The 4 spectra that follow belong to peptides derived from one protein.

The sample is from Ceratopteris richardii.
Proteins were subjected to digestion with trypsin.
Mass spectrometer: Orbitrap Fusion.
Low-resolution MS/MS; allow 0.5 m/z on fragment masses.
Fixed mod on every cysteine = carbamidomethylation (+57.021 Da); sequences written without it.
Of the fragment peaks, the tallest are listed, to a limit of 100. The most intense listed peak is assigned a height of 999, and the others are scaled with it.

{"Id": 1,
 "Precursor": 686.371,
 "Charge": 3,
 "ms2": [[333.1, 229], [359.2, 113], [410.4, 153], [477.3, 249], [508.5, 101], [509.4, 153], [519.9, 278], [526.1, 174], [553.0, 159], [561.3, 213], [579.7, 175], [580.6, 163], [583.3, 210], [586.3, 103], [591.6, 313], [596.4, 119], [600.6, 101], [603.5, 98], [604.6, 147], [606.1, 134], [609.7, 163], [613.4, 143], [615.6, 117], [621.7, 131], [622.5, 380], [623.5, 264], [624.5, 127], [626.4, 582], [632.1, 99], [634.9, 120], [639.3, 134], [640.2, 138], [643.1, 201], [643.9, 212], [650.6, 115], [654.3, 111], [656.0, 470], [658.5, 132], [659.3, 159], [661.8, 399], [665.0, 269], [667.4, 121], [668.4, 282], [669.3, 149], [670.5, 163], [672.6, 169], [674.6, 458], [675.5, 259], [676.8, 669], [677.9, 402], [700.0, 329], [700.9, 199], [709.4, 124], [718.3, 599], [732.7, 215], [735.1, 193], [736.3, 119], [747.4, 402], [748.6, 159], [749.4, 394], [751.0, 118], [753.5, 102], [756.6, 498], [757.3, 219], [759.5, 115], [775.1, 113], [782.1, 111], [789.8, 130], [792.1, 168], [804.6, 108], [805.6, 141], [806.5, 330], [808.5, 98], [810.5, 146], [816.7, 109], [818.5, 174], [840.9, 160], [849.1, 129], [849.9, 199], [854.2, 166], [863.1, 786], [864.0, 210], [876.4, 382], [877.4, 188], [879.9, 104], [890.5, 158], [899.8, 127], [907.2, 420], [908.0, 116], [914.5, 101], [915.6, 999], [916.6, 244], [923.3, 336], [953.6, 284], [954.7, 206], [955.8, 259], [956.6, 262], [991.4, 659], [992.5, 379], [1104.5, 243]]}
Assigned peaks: {"915.6": "y16(2+)", "863.1": "b16(2+)", "991.4": "y8", "718.3": "y12(2+)", "626.4": "y10(2+)", "656.0": "b12(2+)", "747.4": "y6", "661.8": "y11(2+)", "876.4": "y7", "622.5": "b6", "992.5": "y8 isotope", "806.5": "b8", "591.6": "b11(2+)", "953.6": "b9", "477.3": "b9(2+)", "1104.5": "y9", "333.1": "y2", "561.3": "y4", "954.7": "b9 isotope", "877.4": "y7 isotope", "553.0": "y9(2+)", "748.6": "y6 isotope", "509.4": "b5", "810.5": "y14(2+)", "805.6": "b15(2+)", "775.1": "y13(2+)"}
Top candidate: VKPLAILAM[Oxidation]IDEGELDWK
Assignment confidence: 0.99

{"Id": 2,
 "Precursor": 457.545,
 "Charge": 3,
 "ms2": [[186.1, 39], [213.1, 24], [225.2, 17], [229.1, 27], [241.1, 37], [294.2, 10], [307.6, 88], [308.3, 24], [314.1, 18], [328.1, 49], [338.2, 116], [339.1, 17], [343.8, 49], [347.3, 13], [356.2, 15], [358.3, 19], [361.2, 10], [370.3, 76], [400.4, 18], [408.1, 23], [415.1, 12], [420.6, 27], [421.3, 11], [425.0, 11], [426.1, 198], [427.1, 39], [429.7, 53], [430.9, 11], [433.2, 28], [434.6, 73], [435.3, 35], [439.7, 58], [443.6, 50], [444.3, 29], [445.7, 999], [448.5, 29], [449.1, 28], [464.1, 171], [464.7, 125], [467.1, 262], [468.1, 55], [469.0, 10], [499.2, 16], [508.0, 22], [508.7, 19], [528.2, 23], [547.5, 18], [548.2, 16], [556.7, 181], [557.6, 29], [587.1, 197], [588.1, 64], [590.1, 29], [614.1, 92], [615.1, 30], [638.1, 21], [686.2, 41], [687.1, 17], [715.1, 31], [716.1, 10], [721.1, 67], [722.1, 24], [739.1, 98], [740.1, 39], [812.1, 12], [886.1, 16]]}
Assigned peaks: {"467.1": "y3", "426.1": "b4-18", "556.7": "y9(2+)", "464.1": "y7(2+)", "338.2": "y2", "739.1": "b7-18", "614.1": "y4", "307.6": "y4(2+)", "468.1": "y3 isotope", "740.1": "b7-18 isotope", "241.1": "b2-18", "615.1": "y4 isotope", "449.1": "y3-18", "528.2": "y8(2+)"}
Top candidate: EEGKPDTFEYR
Assignment confidence: 0.99

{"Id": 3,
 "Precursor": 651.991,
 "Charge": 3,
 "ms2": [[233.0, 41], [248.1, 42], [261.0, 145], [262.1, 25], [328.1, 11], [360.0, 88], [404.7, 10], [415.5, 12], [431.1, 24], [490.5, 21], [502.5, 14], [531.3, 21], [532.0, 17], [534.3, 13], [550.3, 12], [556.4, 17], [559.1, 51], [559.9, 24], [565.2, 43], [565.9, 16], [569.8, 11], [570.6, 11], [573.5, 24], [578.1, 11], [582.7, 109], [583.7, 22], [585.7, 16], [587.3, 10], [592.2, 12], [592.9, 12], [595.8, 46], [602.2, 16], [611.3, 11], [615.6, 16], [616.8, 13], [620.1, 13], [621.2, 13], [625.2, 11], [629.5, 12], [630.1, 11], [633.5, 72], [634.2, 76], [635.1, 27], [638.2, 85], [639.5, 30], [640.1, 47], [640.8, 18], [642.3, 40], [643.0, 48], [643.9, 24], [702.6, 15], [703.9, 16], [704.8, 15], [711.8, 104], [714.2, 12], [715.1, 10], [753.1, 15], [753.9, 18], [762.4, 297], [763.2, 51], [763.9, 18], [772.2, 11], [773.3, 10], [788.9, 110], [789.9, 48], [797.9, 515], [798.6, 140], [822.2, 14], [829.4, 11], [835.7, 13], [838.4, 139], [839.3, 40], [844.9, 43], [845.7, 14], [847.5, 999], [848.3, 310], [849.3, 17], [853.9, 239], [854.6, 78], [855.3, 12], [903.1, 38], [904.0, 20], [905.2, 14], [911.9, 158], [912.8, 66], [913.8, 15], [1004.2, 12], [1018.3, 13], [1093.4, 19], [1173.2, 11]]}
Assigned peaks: {"847.5": "y15(2+)", "797.9": "y14(2+)", "762.4": "y13(2+)", "853.9": "b15(2+)", "911.9": "y16(2+)", "261.0": "b2", "838.4": "y15-18(2+)", "788.9": "y14-18(2+)", "582.7": "y10(2+)", "711.8": "y12(2+)", "360.0": "b3", "638.2": "y11-18(2+)", "844.9": "b15-18(2+)", "248.1": "y2", "233.0": "a2", "431.1": "b4"}
Top candidate: MEVATEEPHTPIKQDTK
Assignment confidence: 0.99

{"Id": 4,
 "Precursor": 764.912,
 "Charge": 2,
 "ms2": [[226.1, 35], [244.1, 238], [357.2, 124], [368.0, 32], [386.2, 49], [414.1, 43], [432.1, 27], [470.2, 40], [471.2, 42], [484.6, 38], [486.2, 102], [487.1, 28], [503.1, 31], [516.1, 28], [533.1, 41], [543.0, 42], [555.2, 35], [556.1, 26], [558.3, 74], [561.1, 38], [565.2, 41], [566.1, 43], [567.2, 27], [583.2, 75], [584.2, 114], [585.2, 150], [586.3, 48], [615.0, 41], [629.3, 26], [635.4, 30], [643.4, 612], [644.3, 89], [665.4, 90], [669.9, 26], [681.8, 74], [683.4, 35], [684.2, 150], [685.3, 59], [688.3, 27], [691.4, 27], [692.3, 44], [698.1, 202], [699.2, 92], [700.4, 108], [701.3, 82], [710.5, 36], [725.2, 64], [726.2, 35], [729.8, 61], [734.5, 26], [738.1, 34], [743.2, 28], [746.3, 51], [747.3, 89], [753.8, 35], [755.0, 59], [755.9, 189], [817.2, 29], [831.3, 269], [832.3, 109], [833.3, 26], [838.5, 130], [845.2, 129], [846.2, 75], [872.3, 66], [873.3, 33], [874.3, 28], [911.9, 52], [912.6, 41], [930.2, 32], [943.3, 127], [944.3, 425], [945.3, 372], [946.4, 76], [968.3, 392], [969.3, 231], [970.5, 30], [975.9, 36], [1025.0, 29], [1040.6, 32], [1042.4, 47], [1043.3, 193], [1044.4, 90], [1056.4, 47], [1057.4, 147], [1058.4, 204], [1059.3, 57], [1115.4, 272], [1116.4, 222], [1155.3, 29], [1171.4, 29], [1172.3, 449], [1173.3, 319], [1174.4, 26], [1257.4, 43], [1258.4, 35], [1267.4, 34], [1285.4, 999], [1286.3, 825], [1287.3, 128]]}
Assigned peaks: {"1285.4": "y11 or b12", "643.4": "y11(2+) or b12(2+)", "1172.3": "b11", "944.3": "b9", "968.3": "y8", "1173.3": "b11 isotope", "1115.4": "y9", "831.3": "y7", "244.1": "y2", "969.3": "y8 isotope", "1116.4": "y9 isotope", "698.1": "b7", "1043.3": "b10", "755.9": "precursor-18(2+)", "684.2": "y6", "585.2": "y5", "845.2": "b8", "357.2": "y3", "832.3": "y7 isotope", "486.2": "y4", "699.2": "b7 isotope", "1044.4": "b10 isotope", "846.2": "b8 isotope", "685.3": "y6 isotope", "586.3": "y5 isotope", "414.1": "b5", "543.0": "b6-18", "533.1": "a6", "561.1": "b6", "487.1": "y4 isotope"}
Top candidate: AGDGLFHFVVEIPK
Assignment confidence: 0.99

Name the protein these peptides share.
inorganic diphosphatase (KP509_30G003600, A0A8T2R073).

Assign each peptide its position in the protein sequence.
EEGKPDTFEYR (64-74), AGDGLFHFVVEIPK (95-108), MEVATEEPHTPIKQDTK (114-130), VKPLAILAMIDEGELDWK (190-207).

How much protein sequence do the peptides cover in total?
Sequence coverage is 20% (60 of 295 residues).